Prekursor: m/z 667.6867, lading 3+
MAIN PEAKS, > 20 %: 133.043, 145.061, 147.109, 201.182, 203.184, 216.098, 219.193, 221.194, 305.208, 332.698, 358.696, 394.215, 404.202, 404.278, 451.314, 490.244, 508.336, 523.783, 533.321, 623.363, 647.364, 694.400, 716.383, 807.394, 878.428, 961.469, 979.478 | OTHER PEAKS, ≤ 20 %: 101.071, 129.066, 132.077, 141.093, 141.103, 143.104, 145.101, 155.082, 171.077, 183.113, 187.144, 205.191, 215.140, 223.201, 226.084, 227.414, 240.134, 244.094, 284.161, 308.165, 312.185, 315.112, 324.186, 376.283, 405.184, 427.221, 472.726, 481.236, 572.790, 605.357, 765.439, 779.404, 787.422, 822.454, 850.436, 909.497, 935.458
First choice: (+304.21)-VENC(+57.02)ATLSGAAN(+0.98)GK(+304.21) - 99%
Mods: an iTRAQ 8-plex tag on the N-terminus, carbamidomethylation on C4, deamidation on N12 and an iTRAQ 8-plex tag on K14
Calculated mass: 2000.0458 Da
Precursor error: -3.8 ppm
Share of listed intensity explained: 58%
Bonds covered: 13 of 13
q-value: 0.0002
Neutral mass: 2000.038 Da
Residues the ladder does not order: none
Peak assignments:
GA-CO internal: 101.071
GA internal: 129.066
imm(C(cam)): 133.043
SG internal: 145.061
TL-CO internal: 187.144
TL internal: 215.140
SGA internal: 216.098
EN internal: 244.094
cleaved tag: 305.208
y3++: 312.185
a1+: 376.283
b1+: 404.278
y1+: 451.314
y2+: 508.336
b2+: 533.321
y3+: 623.363
b3+: 647.364
y4+: 694.400
y5+: 765.439
b4+: 807.394
y6+: 822.454
a5+: 850.436
b5+: 878.428
y7+: 909.497
b6-H2O+: 961.469
b6+: 979.478

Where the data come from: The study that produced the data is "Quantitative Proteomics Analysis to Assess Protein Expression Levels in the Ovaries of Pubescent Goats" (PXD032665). The biological source of the sample is Capra hircus. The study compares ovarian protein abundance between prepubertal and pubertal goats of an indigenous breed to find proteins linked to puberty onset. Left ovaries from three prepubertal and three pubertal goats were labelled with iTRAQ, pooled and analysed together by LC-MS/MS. Recorded for this sample: strain: Anhui white goat; material: ovary; itraq mix: prepubertal and pubertal ovaries. Cleaved with trypsin. Instrument used: Q Exactive HF.